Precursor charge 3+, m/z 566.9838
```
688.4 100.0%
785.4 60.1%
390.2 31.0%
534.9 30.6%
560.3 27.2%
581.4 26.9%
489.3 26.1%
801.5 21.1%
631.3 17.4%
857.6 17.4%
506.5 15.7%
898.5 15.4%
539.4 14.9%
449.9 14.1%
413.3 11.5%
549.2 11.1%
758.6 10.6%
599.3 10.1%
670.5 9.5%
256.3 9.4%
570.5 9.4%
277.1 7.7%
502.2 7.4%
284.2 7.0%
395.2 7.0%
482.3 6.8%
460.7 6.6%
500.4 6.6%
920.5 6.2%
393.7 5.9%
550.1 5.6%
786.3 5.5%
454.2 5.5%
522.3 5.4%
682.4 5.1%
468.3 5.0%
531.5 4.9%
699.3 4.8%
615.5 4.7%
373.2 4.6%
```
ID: (cam)-IIESVADLLGAAVGASR
ID confidence: fair, 65%
Other contenders: IIE(cam)SVADLLGAAVGASR - speculative, 5%; something else - speculative, 30%
The doubt is over which residue is modified.
Labelled peaks, taking the likeliest candidate: [(256.3, "a2"), (284.2, "b2"), (373.2, "y4-NH3"), (390.2, "y4"), (395.2, "b3-H2O"), (413.3, "b3"), (449.9, "b8++"), (482.3, "b4-H2O"), (489.3, "y5"), (500.4, "b4"), (506.5, "b9++ or y11-H2O++"), (534.9, "b10++"), (560.3, "y6"), (570.5, "b11++"), (581.4, "b5-H2O"), (599.3, "b5"), (631.3, "y7"), (670.5, "b6"), (688.4, "y8"), (785.4, "b7"), (786.3, "b7 M+1"), (801.5, "y9"), (898.5, "b8")]

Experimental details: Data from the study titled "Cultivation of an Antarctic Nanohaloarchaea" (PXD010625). Cleaved with trypsin. Which instrument? Orbitrap Fusion Lumos. The fragment scans are low resolution (about ±0.5 m/z).